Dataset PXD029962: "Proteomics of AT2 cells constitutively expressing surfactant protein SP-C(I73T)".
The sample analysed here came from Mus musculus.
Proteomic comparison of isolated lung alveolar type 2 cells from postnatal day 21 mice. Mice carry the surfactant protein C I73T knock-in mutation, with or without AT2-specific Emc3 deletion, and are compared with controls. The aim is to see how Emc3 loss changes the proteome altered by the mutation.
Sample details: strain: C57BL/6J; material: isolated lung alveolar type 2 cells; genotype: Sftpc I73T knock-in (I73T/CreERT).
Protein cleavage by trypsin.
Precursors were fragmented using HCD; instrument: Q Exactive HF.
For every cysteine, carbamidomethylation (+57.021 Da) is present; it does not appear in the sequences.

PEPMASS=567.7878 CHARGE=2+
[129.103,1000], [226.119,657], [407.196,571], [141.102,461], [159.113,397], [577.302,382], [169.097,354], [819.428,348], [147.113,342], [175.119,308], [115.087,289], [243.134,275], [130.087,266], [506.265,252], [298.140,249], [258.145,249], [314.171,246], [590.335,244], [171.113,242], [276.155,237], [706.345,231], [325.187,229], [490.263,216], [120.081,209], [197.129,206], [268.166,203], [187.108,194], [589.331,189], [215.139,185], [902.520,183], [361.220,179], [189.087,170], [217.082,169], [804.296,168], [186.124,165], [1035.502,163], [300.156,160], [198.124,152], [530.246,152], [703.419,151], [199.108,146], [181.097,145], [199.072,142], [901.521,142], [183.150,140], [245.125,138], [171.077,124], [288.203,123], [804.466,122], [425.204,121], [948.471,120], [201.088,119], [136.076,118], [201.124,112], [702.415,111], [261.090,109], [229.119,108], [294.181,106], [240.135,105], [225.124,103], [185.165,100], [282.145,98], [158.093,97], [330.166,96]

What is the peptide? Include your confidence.
VSELEAVMEK
Certainty: good, 90%
Runners-up: none found

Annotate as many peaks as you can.
* 129.103 = y1-H2O
* 407.196 = y3
* 159.113 = a2
* 577.302 = y5
* 169.097 = b2-H2O
* 819.428 = y7
* 147.113 = y1
* 130.087 = y1-NH3
* 506.265 = y4
* 298.140 = b3-H2O
* 258.145 = y2-H2O
* 314.171 = LEA internal
* 276.155 = y2
* 706.345 = y6
* 187.108 = b2
* 1035.502 = y9
* 300.156 = EAV internal
* 948.471 = y8
* 282.145 = EAV-H2O internal
* 330.166 = SEL internal

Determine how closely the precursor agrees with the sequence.
Computed m/z 567.7892, giving -2.4 ppm error.

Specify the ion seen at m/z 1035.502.
You are looking at y9 at m/z 1035.502, which corresponds to the last 9 residues (SELEAVMEK), charge 1+.

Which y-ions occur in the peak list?
y1, y2, y3, y4, y5, y6, y7, y8 and y9.